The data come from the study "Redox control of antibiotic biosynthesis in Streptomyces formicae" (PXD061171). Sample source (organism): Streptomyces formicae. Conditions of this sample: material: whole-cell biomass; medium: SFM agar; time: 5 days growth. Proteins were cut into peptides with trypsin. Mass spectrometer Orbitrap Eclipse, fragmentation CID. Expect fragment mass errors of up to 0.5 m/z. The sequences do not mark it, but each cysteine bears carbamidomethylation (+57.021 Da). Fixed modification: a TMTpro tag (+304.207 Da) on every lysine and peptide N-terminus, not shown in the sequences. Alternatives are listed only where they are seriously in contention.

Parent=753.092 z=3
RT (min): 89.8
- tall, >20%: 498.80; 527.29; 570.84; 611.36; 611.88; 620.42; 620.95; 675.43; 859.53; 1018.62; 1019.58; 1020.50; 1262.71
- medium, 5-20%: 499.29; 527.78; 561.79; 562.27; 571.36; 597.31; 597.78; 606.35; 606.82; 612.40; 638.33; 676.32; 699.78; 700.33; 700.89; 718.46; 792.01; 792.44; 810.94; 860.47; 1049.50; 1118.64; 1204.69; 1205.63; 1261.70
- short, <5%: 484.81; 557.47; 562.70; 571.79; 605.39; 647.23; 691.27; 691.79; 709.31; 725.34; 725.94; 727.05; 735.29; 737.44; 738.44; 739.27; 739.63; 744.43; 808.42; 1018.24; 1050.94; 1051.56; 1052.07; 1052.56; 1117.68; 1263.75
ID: AALDALHGSVPLAVFTGASR (prob. 90%)
Modifications: only the fixed ones | Matched intensity: 49% | Bonds covered: 9 of 19 | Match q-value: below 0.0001 | From protein: Phosphoglycolate phosphatase (KY5_0709, A0A291Q2L4) | Protein positions: 97-116 | Organism: Streptomyces formicae | Neutral mass: 2256.254 Da | Stretches of unproven order: A1-D4, A5-L6, P11-L12, F15-R20
Assignments:
498.80  b7 2+ or y15-H2O 3+
527.29  b8 2+
570.84  b9 2+
611.36  b10-H2O 2+
620.42  b10 2+
638.33  y6
675.43  b4
676.32  b4 13C
700.33  y14 2+
737.44  y7
792.01  y16 2+
808.42  y8
859.53  b6
860.47  b6 13C
1018.62  y10
1117.68  y11
1204.69  y12
1205.63  y12 13C
1261.70  y13